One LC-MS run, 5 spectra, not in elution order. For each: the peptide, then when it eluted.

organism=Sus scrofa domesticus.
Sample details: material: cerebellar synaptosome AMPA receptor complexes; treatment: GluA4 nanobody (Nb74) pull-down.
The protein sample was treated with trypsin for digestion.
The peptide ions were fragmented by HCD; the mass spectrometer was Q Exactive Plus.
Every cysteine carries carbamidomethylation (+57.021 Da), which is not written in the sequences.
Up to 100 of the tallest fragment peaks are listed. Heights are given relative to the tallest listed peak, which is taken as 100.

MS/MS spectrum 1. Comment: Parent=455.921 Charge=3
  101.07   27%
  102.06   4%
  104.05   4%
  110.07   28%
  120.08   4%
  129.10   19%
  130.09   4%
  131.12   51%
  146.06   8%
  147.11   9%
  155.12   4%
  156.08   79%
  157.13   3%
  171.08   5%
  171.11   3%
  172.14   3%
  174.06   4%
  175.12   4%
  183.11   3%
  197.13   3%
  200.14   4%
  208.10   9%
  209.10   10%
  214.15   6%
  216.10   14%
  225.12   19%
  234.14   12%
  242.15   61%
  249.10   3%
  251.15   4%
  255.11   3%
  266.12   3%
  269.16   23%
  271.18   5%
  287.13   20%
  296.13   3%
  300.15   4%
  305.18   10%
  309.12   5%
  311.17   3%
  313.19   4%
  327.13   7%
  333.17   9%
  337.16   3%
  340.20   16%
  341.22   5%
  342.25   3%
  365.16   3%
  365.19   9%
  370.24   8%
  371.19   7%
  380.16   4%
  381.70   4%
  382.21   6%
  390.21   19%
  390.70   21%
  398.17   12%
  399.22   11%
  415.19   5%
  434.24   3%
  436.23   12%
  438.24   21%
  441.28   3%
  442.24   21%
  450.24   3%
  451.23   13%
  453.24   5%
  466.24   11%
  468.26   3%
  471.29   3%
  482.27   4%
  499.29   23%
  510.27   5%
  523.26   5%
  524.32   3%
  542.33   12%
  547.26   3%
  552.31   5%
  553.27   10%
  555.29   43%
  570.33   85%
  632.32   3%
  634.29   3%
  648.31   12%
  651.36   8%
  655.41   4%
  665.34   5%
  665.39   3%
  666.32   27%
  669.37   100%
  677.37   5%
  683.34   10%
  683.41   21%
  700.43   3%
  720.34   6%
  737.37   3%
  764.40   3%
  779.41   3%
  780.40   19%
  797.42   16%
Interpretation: KAAVEALQSQALH
Confidence: 99%
Alternatives: -
Peak annotations: immonium Q 101.07, immonium E 102.06, immonium H 110.07, y1 156.08, a2 172.14, b2-NH3 183.11, b2 200.14, internal AAV 242.15, y2-H2O 251.15, y2 269.16, b3 271.18, internal SQA 287.13, internal AVE 300.15, internal ALQ 313.19, y6-H2O^2 333.17, y3 340.20, a4 342.25, b4 370.24, internal AAVE 371.19, internal QSQA 415.19, y8^2 434.24, precursor-NH3^3 450.24, y4-NH3 451.23, y4 468.26, a5 471.29, b5 499.29, a6 542.33, b6-H2O 552.31, y5 555.29, b6 570.33, a7 655.41, y6-H2O 665.34, b7-H2O 665.39, y6-NH3 666.32, y6 683.34, b7 683.41, y7-NH3 779.41
RT: 36.7 min

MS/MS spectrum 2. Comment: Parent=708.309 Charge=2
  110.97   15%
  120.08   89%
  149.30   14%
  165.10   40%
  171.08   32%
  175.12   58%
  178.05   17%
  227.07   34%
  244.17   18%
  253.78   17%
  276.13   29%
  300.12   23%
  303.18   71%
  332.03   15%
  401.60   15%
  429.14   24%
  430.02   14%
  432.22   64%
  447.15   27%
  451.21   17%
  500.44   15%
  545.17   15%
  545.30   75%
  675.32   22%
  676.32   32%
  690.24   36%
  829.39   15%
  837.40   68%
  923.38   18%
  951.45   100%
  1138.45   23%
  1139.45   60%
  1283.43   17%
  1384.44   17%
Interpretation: ESTM(+15.99)NEYIEQR
Confidence: 99%
Alternatives: -
Peak annotations: y1 175.12, b3-H2O 300.12, y2 303.18, y3 432.22, b4-H2O 447.15, y4 545.30, b6-H2O 690.24, y6 837.40, y7 951.45
RT: 23.2 min

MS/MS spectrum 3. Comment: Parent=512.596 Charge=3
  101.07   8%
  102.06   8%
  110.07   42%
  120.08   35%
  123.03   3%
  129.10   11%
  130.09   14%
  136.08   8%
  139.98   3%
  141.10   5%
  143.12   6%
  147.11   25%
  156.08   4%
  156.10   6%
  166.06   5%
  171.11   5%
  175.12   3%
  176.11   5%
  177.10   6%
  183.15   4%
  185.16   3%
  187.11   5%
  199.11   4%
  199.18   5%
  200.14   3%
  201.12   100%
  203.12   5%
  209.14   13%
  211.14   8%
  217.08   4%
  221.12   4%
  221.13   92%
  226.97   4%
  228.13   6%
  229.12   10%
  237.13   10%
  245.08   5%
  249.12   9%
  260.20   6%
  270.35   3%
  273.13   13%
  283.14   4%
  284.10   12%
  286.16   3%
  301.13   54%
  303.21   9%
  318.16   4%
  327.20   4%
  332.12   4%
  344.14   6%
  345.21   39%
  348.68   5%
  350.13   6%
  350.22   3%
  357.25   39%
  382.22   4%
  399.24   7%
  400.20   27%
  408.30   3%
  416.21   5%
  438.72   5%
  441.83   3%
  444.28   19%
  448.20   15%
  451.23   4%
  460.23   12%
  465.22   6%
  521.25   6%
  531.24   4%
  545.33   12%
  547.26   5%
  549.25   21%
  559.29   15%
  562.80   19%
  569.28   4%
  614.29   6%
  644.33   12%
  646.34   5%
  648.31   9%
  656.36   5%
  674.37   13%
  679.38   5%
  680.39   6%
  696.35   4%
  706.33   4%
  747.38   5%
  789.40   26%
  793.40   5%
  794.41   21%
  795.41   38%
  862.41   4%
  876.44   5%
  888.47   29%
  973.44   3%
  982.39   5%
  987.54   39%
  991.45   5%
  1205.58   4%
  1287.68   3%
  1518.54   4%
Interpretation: TFYHVVDETSPLK
Confidence: 99%
Alternatives: -
Peak annotations: immonium E 102.06, immonium H 110.07, immonium F 120.08, y1-H2O 129.10, y1-NH3 130.09, immonium Y 136.08, y1 147.11, internal PL-CO 183.15, internal HV-CO 209.14, internal PL 211.14, internal DE-CO 217.08, a2 221.13, internal HV 237.13, internal DE 245.08, b2 249.12, y2 260.20, internal YH-CO 273.13, internal YH 301.13, internal VDE 344.14, y3 357.25, internal YHV 400.20, y4 444.28, internal FYH 448.20, internal HVVD 451.23, a4 521.25, b4-H2O 531.24, y5 545.33, internal FYHV 547.26, b4 549.25, y10^2 562.80, y11^2 644.33, b5 648.31, y6-H2O 656.36, y6 674.37, b6 747.38, y7 789.40, b7 862.41, y8 888.47, b8-H2O 973.44, y9 987.54, b8 991.45
RT: 55.0 min

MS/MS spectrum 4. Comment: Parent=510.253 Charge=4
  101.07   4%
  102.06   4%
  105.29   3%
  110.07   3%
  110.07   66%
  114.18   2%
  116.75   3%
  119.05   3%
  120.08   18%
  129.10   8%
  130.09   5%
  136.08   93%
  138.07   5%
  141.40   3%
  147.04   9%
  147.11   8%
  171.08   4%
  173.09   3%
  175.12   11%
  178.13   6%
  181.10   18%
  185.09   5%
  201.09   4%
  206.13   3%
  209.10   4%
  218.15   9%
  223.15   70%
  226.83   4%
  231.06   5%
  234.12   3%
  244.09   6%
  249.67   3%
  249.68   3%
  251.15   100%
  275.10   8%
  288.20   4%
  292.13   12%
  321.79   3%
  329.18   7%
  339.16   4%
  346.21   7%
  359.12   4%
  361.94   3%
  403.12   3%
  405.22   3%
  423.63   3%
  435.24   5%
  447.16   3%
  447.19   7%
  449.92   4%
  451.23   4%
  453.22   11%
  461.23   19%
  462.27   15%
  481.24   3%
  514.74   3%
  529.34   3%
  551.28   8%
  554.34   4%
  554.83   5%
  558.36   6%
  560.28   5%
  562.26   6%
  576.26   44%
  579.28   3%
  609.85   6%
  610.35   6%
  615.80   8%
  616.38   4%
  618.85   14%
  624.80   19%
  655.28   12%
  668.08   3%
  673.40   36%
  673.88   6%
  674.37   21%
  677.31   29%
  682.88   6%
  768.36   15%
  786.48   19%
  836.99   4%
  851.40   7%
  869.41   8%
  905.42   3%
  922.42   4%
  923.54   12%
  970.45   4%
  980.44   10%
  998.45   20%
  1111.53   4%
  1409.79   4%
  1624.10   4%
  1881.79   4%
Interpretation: HLPSFDAHLTELTDDQAK
Confidence: 99%
Alternatives: -
Peak annotations: immonium Q 101.07, immonium E 102.06, immonium H 110.07, immonium F 120.08, y1-H2O 129.10, y1-NH3 130.09, y1 147.11, internal PS 185.09, internal AH 209.10, y2 218.15, a2 223.15, internal DD 231.06, internal DQ 244.09, b2 251.15, y3-NH3 329.18, y6^2 339.16, y3 346.21, internal DDQ 359.12, b4 435.24, internal PSFD 447.19, b8^2 453.22, y4 461.23, internal HLTE 481.24, b10-H2O^2 551.28, b10^2 560.28, y5 576.26, b11-H2O^2 615.80, b11^2 624.80, internal PSFDAH 655.28, y6 677.31, b7 768.36
RT: 67.9 min

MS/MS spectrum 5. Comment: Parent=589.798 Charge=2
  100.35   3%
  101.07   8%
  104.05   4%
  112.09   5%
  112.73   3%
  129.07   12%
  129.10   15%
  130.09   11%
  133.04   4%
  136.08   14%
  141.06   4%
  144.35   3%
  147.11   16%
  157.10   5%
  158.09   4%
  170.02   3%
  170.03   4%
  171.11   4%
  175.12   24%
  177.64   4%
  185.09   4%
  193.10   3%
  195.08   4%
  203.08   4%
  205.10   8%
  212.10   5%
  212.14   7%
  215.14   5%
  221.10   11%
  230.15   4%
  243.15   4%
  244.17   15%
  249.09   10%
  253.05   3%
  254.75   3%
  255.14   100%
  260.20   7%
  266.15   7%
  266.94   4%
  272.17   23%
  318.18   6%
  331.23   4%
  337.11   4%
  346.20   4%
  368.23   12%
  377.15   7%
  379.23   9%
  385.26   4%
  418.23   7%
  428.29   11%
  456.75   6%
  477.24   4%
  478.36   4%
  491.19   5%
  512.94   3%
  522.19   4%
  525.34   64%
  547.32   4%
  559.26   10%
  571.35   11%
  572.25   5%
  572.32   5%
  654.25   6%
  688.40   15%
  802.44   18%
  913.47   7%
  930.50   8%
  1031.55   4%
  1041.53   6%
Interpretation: M(+15.99)TQNYPPAIK
Confidence: 99%
Alternatives: -
Peak annotations: immonium Q 101.07, immonium M 104.05, y1-H2O 129.10, y1-NH3 130.09, immonium Y 136.08, y1 147.11, b2-CH4SO 185.09, a2 221.10, b2 249.09, y2 260.20, internal PPA 266.15, y3 331.23, b3 377.15, internal PPAI 379.23, y4 428.29, b4 491.19, y5 525.34, b5 654.25, y6 688.40, y7 802.44, y8-NH3 913.47, y8 930.50, y9 1031.55
RT: 29.0 min